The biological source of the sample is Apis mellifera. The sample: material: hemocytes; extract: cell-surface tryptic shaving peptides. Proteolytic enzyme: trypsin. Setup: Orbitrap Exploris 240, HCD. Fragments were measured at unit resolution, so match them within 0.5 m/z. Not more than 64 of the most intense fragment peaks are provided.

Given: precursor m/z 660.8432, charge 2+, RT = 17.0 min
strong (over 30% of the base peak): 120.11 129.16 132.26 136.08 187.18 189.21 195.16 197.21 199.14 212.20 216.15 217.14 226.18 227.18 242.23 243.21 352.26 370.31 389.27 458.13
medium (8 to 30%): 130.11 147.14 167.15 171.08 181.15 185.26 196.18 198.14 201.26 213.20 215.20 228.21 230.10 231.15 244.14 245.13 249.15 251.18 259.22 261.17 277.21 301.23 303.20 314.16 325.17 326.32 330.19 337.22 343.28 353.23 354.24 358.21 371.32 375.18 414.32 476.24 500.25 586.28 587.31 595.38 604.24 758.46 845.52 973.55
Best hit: KLQPQYSQSEL 99%
Modified residues: none
Intensity explained: 23%
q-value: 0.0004
Source protein: Hexamerin 70c (Hex70c, A0A8U1C2Y4)
Residues: 436-446
Protein's organism: Apis mellifera
Measured neutral mass: 1319.672 Da
Specificity: one end was not made by the enzyme
Order not shown by the fragments: K1-L2, P4-Q5
Labelled peaks: y1 at 132.26 | Y immonium at 136.08 | b2 at 242.23 | y2 at 261.17 | y3-H2O at 330.19 | b3-H2O at 352.26 | b3 at 370.31 | b3+i at 371.32 | y4 at 476.24 | b5 at 595.38 | b6 at 758.46 | b7 at 845.52 | b8 at 973.55